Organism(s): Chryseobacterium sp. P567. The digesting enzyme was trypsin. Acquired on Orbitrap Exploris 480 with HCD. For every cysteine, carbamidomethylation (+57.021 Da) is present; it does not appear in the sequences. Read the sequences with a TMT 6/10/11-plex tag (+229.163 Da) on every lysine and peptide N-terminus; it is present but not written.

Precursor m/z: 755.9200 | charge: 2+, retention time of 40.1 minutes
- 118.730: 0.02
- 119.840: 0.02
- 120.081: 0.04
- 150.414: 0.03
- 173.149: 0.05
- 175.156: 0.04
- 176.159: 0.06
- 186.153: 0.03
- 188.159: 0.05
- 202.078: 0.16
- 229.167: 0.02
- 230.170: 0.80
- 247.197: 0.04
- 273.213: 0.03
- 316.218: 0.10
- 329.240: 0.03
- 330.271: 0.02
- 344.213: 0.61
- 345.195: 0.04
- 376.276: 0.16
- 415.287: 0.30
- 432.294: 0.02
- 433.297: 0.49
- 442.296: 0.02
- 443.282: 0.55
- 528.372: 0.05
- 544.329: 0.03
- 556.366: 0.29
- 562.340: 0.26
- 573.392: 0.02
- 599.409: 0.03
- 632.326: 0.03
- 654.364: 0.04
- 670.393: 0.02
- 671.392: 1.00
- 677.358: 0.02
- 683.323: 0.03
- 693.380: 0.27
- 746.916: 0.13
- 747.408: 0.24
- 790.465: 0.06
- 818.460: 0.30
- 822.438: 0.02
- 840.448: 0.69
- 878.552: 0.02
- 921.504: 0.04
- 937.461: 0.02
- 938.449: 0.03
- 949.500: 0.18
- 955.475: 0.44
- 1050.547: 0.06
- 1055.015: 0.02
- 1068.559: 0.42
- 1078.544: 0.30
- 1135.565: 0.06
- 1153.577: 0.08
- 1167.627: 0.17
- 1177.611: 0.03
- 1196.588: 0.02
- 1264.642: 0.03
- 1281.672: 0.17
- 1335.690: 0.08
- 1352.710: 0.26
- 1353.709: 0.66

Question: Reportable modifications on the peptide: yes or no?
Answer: No modifications to list.

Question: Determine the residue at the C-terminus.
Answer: Lysine (K)

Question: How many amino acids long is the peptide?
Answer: 9 residues in total.

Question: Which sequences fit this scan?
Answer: NVLDFMEGK
Chance of being right: 99%

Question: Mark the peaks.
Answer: 671.392 b4, 230.170 intact tag, 840.448 y5, 344.213 b1, 443.282 b2, 433.297 y2, 955.475 y6, 1068.559 y7, 415.287 a2, 818.460 b5, 1078.544 b7, 556.366 b3, 693.380 y4, 562.340 y3, 747.408 precursor-NH3 2+, 949.500 b6, 1167.627 y8, 376.276 y1, 746.916 precursor-H2O 2+, 316.218 a1, 1135.565 b8, 1050.547 y7-H2O, 790.465 a5, 528.372 a3, 120.081 Imm-F, 921.504 a6, 654.364 b4-NH3, 938.449 y6-NH3, 544.329 y3-H2O, 937.461 y6-H2O, 822.438 y5-H2O

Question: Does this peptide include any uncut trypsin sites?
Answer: No site was missed.

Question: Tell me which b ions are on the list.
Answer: b1, b2, b3, b4, b5, b6, b7 and b8.

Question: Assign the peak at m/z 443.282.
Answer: m/z 443.282 is assigned as b2, that is, the first 2 residues (NV), charge 1+.